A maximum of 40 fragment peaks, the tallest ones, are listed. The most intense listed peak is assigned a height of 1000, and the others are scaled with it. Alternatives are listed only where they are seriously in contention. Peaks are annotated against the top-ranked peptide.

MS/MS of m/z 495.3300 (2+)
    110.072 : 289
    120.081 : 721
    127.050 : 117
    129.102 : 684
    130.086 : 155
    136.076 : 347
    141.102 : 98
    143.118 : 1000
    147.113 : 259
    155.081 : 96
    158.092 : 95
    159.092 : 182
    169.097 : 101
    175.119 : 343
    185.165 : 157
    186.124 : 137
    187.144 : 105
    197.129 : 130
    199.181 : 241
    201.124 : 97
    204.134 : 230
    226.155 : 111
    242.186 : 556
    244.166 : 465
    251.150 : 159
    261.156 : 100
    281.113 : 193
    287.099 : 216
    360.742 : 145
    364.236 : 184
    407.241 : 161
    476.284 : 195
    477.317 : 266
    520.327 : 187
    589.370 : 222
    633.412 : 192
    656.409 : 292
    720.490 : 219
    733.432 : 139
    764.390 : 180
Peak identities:
143.118 → a1
129.102 → y1-H2O
242.186 → a2
244.166 → y2
110.072 → imm H
477.317 → int(HLIL)
147.113 → y1
633.412 → b5
520.327 → b4
364.236 → int(HLI)
407.241 → b3
130.086 → y1-NH3
360.742 → y6²⁺
226.155 → y2-H2O
Interpretation: [+57.0215]-LVHLILPK (prob. 70%)

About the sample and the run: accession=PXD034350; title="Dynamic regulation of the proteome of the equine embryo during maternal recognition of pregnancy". Sample from Equus caballus. Embryo samples concentrated on 10K Amicon filters, short SDS-PAGE, in-gel reduction, alkylation, LysC and trypsin digestion; nano-LC on a 50 cm C18 EasySpray column coupled to a Q Exactive HF-X, data-dependent acquisition, MaxQuant analysis. The sample: material: embryo (conceptus). Proteolytic enzyme: trypsin. Fragmentation = HCD.